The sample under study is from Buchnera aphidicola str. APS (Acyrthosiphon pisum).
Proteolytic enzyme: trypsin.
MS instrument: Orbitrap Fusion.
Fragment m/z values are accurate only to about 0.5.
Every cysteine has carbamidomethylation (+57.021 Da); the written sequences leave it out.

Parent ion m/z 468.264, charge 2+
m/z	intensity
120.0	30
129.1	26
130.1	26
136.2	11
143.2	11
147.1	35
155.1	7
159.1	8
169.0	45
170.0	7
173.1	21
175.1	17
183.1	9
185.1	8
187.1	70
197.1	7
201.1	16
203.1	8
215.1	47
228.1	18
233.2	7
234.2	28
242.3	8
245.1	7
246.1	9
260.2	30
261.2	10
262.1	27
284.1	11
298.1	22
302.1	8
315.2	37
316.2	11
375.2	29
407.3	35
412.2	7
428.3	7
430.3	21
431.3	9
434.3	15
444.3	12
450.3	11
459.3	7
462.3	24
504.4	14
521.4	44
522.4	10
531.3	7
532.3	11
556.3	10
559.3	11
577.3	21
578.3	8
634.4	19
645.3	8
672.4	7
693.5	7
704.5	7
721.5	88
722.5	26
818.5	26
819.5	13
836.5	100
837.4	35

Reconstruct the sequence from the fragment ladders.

Precursor neutral mass is 934.513 Da (m/z 468.264, charge state 2+).

We read the y series from the C-terminus, starting from water plus a proton (19.018):
y1 147.1: +128.1 = K/Q
y2 260.2: +113.1 = L/I
y3 407.3: +147.1 = F
y4 521.4: +114.1 = N
y5 634.4: +113.0 = L/I
y6 721.5: +87.1 = S
y7 836.5: +115.0 = D
From the final y ion to the whole peptide (MH+): 99.0 = V

The b series goes from the N-terminus, and its starting value is a proton (1.007):
b2 215.1: +214.1 = maybe D + V, or L/I + T; order not shown
b3 302.1: +87.0 = S

Spectrum assigned to VDSINFLK (calc. 934.512 Da). The mass differences alone cannot distinguish L from I or K from Q.

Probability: 99%
Fragment assignments:
836.5 y7
721.5 y6
187.1 a2
215.1 b2
521.4 y4
837.4 y7 M+1
147.1 y1
407.3 y3
120.0 immonium F
260.2 y2
129.1 y1-H2O
722.5 y6 M+1
634.4 y5
284.1 b3-H2O
522.4 y4 M+1
302.1 b3
242.3 y2-H2O
459.3 precursor-H2O^2
704.5 y6-NH3
197.1 b2-H2O